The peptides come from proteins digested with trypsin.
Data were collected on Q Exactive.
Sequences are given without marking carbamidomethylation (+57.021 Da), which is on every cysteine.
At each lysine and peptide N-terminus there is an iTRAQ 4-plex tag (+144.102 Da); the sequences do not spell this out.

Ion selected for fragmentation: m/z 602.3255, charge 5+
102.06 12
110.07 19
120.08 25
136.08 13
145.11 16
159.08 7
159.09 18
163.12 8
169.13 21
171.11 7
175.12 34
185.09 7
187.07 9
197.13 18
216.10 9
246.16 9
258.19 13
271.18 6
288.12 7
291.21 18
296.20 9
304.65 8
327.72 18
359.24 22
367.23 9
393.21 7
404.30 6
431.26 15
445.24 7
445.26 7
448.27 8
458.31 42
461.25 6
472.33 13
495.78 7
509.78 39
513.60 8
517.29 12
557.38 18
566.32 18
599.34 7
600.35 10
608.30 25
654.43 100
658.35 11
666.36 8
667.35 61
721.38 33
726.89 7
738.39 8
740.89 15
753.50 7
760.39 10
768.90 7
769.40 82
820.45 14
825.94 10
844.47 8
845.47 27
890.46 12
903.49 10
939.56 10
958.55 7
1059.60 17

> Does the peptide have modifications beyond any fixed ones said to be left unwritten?
Negative.

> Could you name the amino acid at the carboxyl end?
R, that is, arginine.

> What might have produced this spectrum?
KTFSHELSDFGLESTTGEVPVVAIR (very high)

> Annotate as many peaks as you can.
m/z 102.06: immonium E
m/z 110.07: immonium H
m/z 120.08: immonium F
m/z 145.11: intact tag
m/z 159.08: int(TG)
m/z 169.13: int(VP-28)
m/z 171.11: int(GL)
m/z 175.12: y1
m/z 187.07: int(GE)
m/z 197.13: int(VP)
m/z 271.18: y2-17
m/z 288.12: int(TGE)
m/z 296.20: int(VPV)
m/z 327.72: y6^2
m/z 359.24: y3
m/z 367.23: int(PVVA)
m/z 445.24: b9^3
m/z 445.26: b5^2
m/z 458.31: y4
m/z 509.78: b6^2
m/z 557.38: y5
m/z 566.32: b7^2
m/z 654.43: y6
m/z 658.35: b9-18^2
m/z 667.35: b9^2
m/z 740.89: b10^2
m/z 753.50: y7
m/z 760.39: b11-18^2
m/z 769.40: b11^2
m/z 825.94: b12^2
m/z 890.46: b13^2
m/z 939.56: y9